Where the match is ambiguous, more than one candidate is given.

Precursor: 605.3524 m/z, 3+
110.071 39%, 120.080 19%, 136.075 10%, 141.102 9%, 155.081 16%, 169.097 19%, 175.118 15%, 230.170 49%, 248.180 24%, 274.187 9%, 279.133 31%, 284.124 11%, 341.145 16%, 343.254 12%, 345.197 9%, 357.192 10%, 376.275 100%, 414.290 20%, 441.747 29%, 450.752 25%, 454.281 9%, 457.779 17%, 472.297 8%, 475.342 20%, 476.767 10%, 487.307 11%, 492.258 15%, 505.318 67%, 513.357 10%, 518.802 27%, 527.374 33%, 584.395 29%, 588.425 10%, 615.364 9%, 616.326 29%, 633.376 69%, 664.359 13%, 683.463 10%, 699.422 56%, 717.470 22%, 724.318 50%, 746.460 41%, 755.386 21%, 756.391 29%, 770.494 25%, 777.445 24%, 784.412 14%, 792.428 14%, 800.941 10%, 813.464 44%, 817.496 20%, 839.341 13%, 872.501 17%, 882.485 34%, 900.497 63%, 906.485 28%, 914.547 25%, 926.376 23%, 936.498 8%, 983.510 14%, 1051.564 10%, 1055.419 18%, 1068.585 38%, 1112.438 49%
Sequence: [TMT6plex]-LALGDNSPALQEK[TMT6plex]
Confidence: 0.99
Runners-up: none
PTMs: a TMT 6/10/11-plex tag on the N-terminus and a TMT 6/10/11-plex tag on K13 | Elemental formula: C74[13C]8H138N18[15N]2O25 | Calculated mass: 1813.0351 Da | Error: +0.1 ppm | Explained intensity: 50% | Cleavages seen: 12 of 12 | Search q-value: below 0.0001 | Protein: Aspartate aminotransferase (GOT1, A0ABI7YEG4) | Protein positions: 87-99 | Protein's organism: Felis catus
Peak annotations: 141.102: internal PA-CO, 169.097: internal PA, 230.170: intact tag, 343.254: b(1), 376.275: y(1), 414.290: b(2), 457.779: y(6)(2+), 487.307: y(2)-H2O, 505.318: y(2), 527.374: b(3), 584.395: b(4), 615.364: y(3)-H2O, 633.376: y(3), 699.422: b(5), 746.460: y(4), 813.464: b(6), 817.496: y(5), 872.501: a(7), 882.485: b(7)-H2O, 900.497: b(7), 914.547: y(6), 1051.564: b(9)-NH3, 1068.585: b(9)

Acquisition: The sample was taken from Felis catus. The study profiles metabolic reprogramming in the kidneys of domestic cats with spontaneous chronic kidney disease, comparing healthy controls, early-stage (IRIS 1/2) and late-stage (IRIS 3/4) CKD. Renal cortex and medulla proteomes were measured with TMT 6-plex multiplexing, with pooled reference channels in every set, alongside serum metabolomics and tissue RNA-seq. Conditions of this sample: material: kidney cortex. Proteolysis was carried out with trypsin. The measurements were made on Orbitrap Fusion Lumos.